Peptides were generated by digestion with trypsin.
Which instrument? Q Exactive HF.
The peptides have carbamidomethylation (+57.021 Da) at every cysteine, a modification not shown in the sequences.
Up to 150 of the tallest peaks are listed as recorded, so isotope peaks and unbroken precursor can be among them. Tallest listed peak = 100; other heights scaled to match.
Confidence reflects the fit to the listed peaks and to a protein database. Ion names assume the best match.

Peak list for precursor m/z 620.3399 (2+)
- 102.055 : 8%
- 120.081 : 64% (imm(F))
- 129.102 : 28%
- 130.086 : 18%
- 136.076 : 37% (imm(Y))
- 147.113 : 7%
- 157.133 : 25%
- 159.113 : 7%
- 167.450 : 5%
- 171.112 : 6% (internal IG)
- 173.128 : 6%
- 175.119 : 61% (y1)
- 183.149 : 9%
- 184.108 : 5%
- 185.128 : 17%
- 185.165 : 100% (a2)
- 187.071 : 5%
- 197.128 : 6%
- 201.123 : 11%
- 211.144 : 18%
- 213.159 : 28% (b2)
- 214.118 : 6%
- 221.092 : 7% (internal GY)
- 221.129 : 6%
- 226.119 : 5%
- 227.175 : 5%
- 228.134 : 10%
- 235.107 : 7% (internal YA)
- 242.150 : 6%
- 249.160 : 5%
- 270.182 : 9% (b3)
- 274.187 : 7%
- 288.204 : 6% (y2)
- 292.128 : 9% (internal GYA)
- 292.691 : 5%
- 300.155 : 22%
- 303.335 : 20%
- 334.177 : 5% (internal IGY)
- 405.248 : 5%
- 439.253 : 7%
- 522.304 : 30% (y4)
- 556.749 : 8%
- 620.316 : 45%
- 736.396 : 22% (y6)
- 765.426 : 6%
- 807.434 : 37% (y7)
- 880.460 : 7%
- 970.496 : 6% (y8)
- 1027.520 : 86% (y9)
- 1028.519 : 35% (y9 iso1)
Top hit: VIGYAVDSFLR - 0.99
Modifications: none
Elemental formula: C58H90N14O16
Theoretical neutral mass: 1238.6659 Da
Intensity explained: 61%
Bonds covered: 7 of 10
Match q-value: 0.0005
Order not fixed by the main ion series: V1-I2, V6-D7, S8-F9